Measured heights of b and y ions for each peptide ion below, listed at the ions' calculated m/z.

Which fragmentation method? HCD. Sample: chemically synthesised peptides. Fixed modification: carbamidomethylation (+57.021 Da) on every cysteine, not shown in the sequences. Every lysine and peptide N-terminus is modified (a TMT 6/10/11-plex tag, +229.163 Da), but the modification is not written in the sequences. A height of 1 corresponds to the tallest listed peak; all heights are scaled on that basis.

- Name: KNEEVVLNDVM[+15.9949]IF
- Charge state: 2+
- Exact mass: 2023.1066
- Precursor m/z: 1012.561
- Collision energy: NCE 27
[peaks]
166.086 [0.08] (y1)
279.170 [0.08] (y2)
426.206 [0.31] (y3)
525.274 [0.06] (y4)
579.350 [0.31] (b6++)
587.428 [0.08] (b1)
635.892 [0.24] (b7++)
692.914 [0.14] (b8++)
701.471 [0.04] (b2)
750.427 [1.00] (b9++)
754.344 [0.02] (y6)
799.961 [0.53] (b10++)
830.514 [0.04] (b3)
867.428 [0.02] (y7)
873.479 [0.43] (b11++)
930.021 [0.08] (b12++)
959.556 [0.10] (b4)
1058.625 [0.14] (b5)
1157.693 [0.20] (b6)
1270.777 [0.12] (b7)
1384.820 [0.04] (b8)
1499.847 [0.06] (b9)
1598.915 [0.04] (b10)

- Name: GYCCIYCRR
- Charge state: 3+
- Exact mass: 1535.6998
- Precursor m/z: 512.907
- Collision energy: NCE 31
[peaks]
166.114 [0.10] (y2++)
175.119 [1.00] (y1)
246.129 [0.14] (y3++)
287.192 [0.12] (b1)
327.661 [0.10] (y4++)
331.220 [0.04] (y2)
384.203 [0.10] (y5++)
450.255 [0.60] (b2)
464.218 [0.04] (y6++)
544.233 [0.06] (y7++)
610.286 [0.88] (b3)
625.765 [0.06] (y8++)
681.801 [0.40] (b8++)
767.398 [0.04] (y5)
770.316 [0.96] (b4)
883.400 [0.32] (b5)
1046.464 [0.08] (b6)

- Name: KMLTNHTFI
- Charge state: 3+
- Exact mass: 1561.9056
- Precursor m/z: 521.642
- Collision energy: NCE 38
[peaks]
132.102 [0.02] (y1)
279.170 [0.06] (y2)
294.218 [0.03] (b1++)
359.738 [0.02] (b2++)
416.280 [0.06] (b3++)
466.804 [0.16] (b4++)
523.825 [1.00] (b5++)
592.355 [0.12] (b6++)
642.879 [0.02] (b7++)
1046.643 [0.04] (b5)

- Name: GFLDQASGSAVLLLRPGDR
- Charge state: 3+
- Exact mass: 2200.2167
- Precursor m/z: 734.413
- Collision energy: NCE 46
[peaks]
175.119 [0.71] (y1)
287.192 [0.28] (b1)
290.146 [0.02] (y2)
300.664 [0.01] (y5++)
347.167 [0.02] (y3)
413.748 [0.01] (y7++)
434.260 [0.57] (b2)
444.220 [0.42] (y4)
470.290 [0.02] (y8++)
547.344 [0.45] (b3)
555.343 [0.02] (y10++)
627.370 [0.01] (y12++)
662.371 [1.00] (b4)
670.886 [0.03] (y13++)
706.404 [0.02] (y14++)
770.434 [0.03] (y15++)
790.430 [0.38] (b5)
861.467 [0.15] (b6)
884.489 [0.01] (y17++)
948.499 [0.05] (b7)
1005.520 [0.04] (b8)
1092.552 [0.06] (b9)
1163.589 [0.05] (b10)